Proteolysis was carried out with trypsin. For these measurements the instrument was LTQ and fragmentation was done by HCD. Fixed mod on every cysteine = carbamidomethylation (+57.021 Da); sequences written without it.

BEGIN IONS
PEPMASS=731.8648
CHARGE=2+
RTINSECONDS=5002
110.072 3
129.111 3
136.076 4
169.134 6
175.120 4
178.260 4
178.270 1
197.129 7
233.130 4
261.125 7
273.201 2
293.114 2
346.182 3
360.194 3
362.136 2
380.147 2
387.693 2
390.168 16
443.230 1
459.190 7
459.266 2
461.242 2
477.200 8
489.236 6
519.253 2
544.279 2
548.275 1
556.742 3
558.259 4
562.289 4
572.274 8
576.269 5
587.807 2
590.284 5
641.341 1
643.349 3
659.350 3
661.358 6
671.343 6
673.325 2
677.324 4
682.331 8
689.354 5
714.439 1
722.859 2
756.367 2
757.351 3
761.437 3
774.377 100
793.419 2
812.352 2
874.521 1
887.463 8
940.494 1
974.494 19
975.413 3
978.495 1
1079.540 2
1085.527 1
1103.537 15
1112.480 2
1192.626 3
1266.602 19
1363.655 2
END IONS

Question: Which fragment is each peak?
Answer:
519.25: y5
677.32: y7
774.38: y8
387.69: y8++
887.46: y9
974.49: y10
1103.54: y11
1266.60: y12
1363.66: y13
682.33: y13++
197.13: b2
360.19: b3
489.24: b4
576.27: b5
689.35: b6
756.37: y8-H2O
757.35: y8-NH3
1085.53: y11-H2O
673.33: y13-H2O++
558.26: b5-H2O
671.34: b6-H2O
169.13: a2
461.24: a4
548.28: a5
661.36: a6
722.86: parent-H2O++
233.13: internal PY-CO
261.13: internal PY
293.11: internal YE
362.14: internal YES-H2O
380.15: internal YES
390.17: internal PYE
477.20: internal PYES
590.28: internal PYESI
136.08: imm. Y

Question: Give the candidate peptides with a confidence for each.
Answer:
  VPYESIPGTAASRD - 0.99

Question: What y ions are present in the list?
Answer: y5, y7, y8, y9, y10, y11, y12 and y13.

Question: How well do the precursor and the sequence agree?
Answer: Using the theoretical m/z of 731.8623, one obtains an error of +3.5 ppm.

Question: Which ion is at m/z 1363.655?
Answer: m/z 1363.655, ion y13, the last 13 residues (PYESIPGTAASRD), charge 1+.